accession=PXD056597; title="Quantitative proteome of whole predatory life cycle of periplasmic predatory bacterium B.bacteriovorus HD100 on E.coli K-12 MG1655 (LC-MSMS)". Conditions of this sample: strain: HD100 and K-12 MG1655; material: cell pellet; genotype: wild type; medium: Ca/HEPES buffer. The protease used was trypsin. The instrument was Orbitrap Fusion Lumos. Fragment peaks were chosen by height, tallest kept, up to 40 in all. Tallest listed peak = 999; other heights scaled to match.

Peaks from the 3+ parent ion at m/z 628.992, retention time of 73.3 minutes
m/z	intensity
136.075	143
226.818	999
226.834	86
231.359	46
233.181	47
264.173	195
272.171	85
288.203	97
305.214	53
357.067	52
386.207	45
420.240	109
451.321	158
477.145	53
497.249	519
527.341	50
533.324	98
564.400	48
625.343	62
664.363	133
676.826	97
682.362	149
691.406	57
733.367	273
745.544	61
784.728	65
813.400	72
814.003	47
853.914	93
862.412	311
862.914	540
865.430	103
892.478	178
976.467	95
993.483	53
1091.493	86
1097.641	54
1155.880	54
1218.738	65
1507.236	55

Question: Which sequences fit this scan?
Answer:
  [+304.2071]-DLMLDYMGDRVPR (prob. 0.99)

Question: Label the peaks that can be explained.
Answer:
136.075 → immonium Y
264.173 → y4++
272.171 → y2+
305.214 → whole tag
420.240 → b1+
497.249 → y8++
527.341 → y4+
533.324 → b2+
625.343 → y5-NH3+
664.363 → b3+
676.826 → y11++
682.362 → y6-NH3+
733.367 → y12++
813.400 → y7-NH3+
892.478 → b5+
976.467 → y8-NH3+
993.483 → y8+
1091.493 → y9-NH3+

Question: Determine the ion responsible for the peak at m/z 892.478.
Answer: m/z 892.478, ion b5+, the first 5 residues (DLMLD), charge 1+.

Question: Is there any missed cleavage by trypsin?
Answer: No cut occurred after R10, so the count is 1.

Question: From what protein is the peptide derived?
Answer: ATP-dependent RNA helicase (deaD, Q6MN50), residues 490 to 502.